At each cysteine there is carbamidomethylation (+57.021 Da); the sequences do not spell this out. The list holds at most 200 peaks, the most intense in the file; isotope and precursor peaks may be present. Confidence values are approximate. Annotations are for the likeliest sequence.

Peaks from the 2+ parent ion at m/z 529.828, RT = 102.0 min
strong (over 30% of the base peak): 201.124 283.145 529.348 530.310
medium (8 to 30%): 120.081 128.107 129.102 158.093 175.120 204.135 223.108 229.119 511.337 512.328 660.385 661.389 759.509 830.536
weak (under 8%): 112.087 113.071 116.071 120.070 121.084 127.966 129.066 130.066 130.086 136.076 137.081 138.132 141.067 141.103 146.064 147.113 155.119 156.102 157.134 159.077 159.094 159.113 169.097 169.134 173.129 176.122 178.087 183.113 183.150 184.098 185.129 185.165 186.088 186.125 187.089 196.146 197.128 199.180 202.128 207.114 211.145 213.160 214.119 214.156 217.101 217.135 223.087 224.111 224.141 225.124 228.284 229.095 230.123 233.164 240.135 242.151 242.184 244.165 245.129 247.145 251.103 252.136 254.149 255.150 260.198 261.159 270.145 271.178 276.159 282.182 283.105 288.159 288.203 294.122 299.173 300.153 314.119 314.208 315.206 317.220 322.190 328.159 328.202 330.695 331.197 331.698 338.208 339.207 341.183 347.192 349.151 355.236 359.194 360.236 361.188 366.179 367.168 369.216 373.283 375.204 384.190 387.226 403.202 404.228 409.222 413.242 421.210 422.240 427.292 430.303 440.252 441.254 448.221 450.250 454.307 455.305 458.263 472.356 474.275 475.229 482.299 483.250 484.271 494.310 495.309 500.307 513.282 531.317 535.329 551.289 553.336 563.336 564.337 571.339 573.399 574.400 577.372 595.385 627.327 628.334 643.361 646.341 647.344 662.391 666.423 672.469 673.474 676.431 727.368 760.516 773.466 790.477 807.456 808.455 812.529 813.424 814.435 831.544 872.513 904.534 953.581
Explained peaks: [(147.11, "y1"), (260.20, "y2"), (373.28, "y3"), (472.36, "y4"), (573.40, "y5"), (672.47, "y6"), (830.54, "y8"), (229.12, "b2"), (300.15, "b3"), (129.10, "y1-18"), (130.09, "y1-17"), (812.53, "y8-18"), (201.12, "a2"), (270.15, "SVT-18 internal"), (288.16, "SVT internal"), (314.21, "TVL internal"), (359.19, "ASVT internal"), (387.23, "SVTV internal"), (427.29, "TVLL internal"), (202.13, "a2 isotope"), (230.12, "b2 isotope"), (574.40, "y5 isotope"), (673.47, "y6 isotope"), (831.54, "y8 isotope")]
Hits: {"DLASVTVLLK": "secure"}
Calculated monoisotopic mass: 1057.6383 Da; Share of listed intensity explained: 23%; Bond coverage: 8 of 9; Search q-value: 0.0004
Likely co-fragmented peptide: SYFPIQFR, charge 2, m/z 529.28; its peaks: y1 175.12, b2 251.10, y2 322.19, y3 450.25, y4 563.34, y5 660.39, y6 807.46

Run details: Source species: Bombyx mori. Recorded for this sample: material: whole animal; time: pupa, day 3 post-pupation; stage: pupa. Proteolytic enzyme: trypsin. Tandem mass spectra were obtained on Orbitrap Exploris 480 by means of HCD fragmentation.